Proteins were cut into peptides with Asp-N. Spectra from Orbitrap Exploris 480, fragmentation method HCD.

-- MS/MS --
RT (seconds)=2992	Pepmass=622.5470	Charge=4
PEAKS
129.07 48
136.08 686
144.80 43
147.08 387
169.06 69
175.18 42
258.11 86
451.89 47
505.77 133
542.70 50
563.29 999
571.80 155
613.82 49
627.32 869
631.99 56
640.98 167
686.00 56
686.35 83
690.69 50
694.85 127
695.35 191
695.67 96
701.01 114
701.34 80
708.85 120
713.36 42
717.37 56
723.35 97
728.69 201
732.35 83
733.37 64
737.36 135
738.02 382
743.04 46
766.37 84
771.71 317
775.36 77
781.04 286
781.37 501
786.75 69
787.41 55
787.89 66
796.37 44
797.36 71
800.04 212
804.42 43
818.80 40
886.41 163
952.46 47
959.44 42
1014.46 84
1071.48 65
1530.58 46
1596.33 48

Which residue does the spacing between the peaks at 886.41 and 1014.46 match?
Here the gap is 128.05, a match for glutamine (Q) with its residue mass of 128.06.

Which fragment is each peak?
563.29: b10++; 627.32: b11++; 136.08: imm(Y); 781.37: b19+++ 13C; 147.08: y2; 738.02: b18+++; 781.04: b19+++; 800.04: b20+++; 695.35: b17+++; 640.98: b16+++; 886.41: y7; 737.36: b13++; 505.77: b9++; 708.85: b12++; 723.35: y6; 258.11: y3-H2O; 1014.46: y8; 1071.48: y9; 129.07: y2-H2O; 952.46: b16-NH3++; 713.36: b6

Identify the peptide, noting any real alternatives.
DRGVERPVTDQYGQYRYQEGA
Confidence: 0.99
Not ruled out: none